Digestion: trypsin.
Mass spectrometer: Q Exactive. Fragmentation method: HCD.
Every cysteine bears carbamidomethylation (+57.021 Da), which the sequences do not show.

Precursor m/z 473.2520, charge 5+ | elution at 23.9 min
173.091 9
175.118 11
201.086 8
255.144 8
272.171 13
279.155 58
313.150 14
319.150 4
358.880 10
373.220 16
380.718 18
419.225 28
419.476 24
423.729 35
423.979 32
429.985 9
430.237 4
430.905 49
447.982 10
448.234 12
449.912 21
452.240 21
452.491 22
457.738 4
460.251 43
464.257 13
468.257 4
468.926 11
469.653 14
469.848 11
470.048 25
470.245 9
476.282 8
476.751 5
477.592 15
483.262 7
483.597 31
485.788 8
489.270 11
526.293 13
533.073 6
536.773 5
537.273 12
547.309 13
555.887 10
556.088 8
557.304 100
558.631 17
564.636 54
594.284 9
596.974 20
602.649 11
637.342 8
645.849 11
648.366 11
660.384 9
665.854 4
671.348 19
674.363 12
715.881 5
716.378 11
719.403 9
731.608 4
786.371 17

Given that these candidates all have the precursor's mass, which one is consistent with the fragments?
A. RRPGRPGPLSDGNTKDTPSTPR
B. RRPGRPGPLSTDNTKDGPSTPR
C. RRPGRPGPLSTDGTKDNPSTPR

It is C, RRPGRPGPLSTDGTKDNPSTPR. Matched b and y ion counts: 8 for A, 13 for B and 20 for C.

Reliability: confident, 99%
Peak annotations:
y1: 175.118
y2-NH3: 255.144
y2: 272.171
y5²⁺: 279.155
b10³⁺: 358.880
y3: 373.220
b7-NH3²⁺: 380.718
b12³⁺: 430.905
b13³⁺: 449.912
y8²⁺: 457.738
y4: 460.251
p-H2O⁵⁺: 469.653
p-NH3⁵⁺: 469.848
p-NH3⁵⁺ isotope: 470.048
p-NH3⁵⁺ 2nd isotope: 470.245
b14³⁺: 483.597
b9-NH3²⁺: 485.788
b15³⁺: 526.293
y10²⁺: 536.773
y5: 557.304
b16³⁺: 564.636
y11²⁺: 594.284
b17³⁺: 602.649
b12-NH3²⁺: 637.342
b12²⁺: 645.849
b13-NH3²⁺: 665.854
y6: 671.348
b13²⁺: 674.363
b14-H2O²⁺: 715.881
b14-NH3²⁺: 716.378
y7: 786.371